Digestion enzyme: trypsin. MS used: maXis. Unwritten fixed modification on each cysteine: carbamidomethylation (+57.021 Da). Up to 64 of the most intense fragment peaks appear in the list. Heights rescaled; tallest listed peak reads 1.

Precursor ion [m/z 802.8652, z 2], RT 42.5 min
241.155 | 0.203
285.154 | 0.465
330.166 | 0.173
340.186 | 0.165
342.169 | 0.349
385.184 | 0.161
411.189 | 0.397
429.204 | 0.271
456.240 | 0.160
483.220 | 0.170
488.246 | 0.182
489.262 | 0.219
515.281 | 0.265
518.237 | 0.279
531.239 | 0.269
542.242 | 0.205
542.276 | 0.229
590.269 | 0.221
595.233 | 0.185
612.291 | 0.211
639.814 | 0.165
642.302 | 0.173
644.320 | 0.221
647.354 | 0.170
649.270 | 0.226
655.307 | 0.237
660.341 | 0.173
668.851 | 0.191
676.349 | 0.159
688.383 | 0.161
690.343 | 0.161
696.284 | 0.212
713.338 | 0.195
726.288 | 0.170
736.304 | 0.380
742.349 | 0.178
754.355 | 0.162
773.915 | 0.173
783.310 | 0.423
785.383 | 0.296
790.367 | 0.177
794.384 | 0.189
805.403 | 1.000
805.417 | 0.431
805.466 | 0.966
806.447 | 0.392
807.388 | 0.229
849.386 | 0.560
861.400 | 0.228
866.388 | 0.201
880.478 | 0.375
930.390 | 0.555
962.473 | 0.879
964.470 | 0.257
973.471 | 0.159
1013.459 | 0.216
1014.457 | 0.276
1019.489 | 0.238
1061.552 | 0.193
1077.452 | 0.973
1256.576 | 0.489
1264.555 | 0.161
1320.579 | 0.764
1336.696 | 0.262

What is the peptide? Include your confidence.
NAVGSVFFSTM[+15.9949]EDGK (confidence 99%)

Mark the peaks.
285.154 → b3
342.169 → b4
411.189 → b5-H2O
429.204 → b5
483.220 → internal FFST
531.239 → y5-CH4SO
595.233 → y5
696.284 → y6
783.310 → y7
805.403 → b8-NH3
866.388 → y8-CH4SO
930.390 → y8
1013.459 → y9-CH4SO
1077.452 → y9
1256.576 → y12-CH4SO
1320.579 → y12

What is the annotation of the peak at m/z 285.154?
Assignment for m/z 285.154: b3, i.e. the first 3 residues (NAV), charge 1+.

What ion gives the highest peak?
The ion b8-NH3 gives the peak at m/z 805.403; it corresponds to the first 8 residues (NAVGSVFF), charge 1+ after loss of ammonia.

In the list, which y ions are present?
y5, y6, y7, y8, y9 and y12.

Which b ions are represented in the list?
b3, b4 and b5.